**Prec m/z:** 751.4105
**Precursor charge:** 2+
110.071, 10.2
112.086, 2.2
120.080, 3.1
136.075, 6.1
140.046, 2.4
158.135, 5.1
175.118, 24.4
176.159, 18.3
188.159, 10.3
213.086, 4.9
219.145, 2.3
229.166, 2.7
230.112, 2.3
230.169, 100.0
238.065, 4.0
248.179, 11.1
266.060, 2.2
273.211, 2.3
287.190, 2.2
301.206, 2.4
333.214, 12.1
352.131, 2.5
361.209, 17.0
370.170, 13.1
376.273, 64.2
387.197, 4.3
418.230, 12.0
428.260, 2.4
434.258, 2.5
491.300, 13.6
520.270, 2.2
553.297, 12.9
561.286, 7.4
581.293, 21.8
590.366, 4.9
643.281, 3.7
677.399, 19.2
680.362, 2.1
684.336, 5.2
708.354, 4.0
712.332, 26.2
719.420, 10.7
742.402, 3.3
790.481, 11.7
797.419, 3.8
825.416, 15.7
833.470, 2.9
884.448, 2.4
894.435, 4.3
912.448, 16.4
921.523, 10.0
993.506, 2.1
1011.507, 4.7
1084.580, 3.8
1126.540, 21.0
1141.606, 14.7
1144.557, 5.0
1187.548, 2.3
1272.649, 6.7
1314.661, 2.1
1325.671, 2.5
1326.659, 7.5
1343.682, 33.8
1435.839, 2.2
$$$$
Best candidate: [+229.1629]-MGYMLSVDK[+229.1629] (99%)
Modified residues: a TMT 6/10/11-plex tag on the N-terminus and a TMT 6/10/11-plex tag on K9
Formula: C61[13C]8H114N12[15N]2O18S2
Calculated monoisotopic mass: 1500.8086 Da
Protein: Peptidase S1 domain-containing protein (NEMVEDRAFT_v1g129447, A7SS64)
Protein positions: 168-176
Species: Nematostella vectensis
Residues the ladder does not order: none
Peak identities: 136.075 is Imm-Y | 230.169 is tag ion | 333.214 is a1 | 352.131 is int GYM | 361.209 is b1 | 376.273 is y1 | 418.230 is b2 | 491.300 is y2 | 553.297 is a3 | 581.293 is b3 | 590.366 is y3 | 677.399 is y4 | 684.336 is a4 | 712.332 is b4 | 742.402 is precursor-H2O(2+) | 790.481 is y5 | 797.419 is a5 | 825.416 is b5 | 884.448 is a6 | 894.435 is b6-H2O | 912.448 is b6 | 921.523 is y6 | 993.506 is b7-H2O | 1011.507 is b7 | 1084.580 is y7 | 1126.540 is b8 | 1141.606 is y8

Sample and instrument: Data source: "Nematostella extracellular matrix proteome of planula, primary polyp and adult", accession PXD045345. Sampled organism(s): Nematostella vectensis. Sample details: material: decellularized mesoglea (extracellular matrix). Enzyme: trypsin. MS instrument: Q Exactive.